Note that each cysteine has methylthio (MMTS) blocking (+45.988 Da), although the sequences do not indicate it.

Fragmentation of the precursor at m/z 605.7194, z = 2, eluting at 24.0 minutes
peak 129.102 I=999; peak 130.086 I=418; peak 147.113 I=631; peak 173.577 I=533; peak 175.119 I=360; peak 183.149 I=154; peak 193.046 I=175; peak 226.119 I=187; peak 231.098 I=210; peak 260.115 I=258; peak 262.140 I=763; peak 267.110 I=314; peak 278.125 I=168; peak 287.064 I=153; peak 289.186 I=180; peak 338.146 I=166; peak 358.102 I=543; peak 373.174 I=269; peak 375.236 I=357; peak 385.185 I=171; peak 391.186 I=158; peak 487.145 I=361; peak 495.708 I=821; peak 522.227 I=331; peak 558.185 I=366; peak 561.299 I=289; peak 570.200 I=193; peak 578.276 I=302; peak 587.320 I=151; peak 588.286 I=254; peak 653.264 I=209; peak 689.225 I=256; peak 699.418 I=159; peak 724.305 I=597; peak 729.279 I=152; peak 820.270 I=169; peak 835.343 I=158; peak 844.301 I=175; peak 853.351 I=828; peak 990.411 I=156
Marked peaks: 129.102 = y1-H2O; 130.086 = y1-NH3; 147.113 = y1; 193.046 = a2; 262.140 = y2; 267.110 = int HE; 287.064 = int CH; 338.146 = int HEA; 358.102 = b3; 373.174 = y3-H2O; 391.186 = y3; 487.145 = b4; 495.708 = y8++; 522.227 = y4; 558.185 = b5; 570.200 = y9++; 653.264 = y5; 689.225 = b6; 724.305 = y6; 820.270 = b7; 835.343 = y7-H2O; 853.351 = y7; 990.411 = y8
Candidate sequences:
  ACHEAMMEDK, very high
Elemental formula: C46H75N13O17S4 | Calculated mass: 1209.4287 Da | Error: -3.7 ppm | Backbone bonds with an ion: 9 of 9 | Protein's organism: Mus musculus | Residues the ladder does not order: none

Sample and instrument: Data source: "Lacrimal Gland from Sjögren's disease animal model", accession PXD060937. Biological source: Mus musculus. Recorded for this sample: material: lacrimal gland; strain: BALB/c; health: healthy control; time: 38 weeks of age; extract: urea lysate, S-Trap tryptic digest. The peptides come from proteins digested with trypsin. Measured on Orbitrap Fusion ETD (HCD).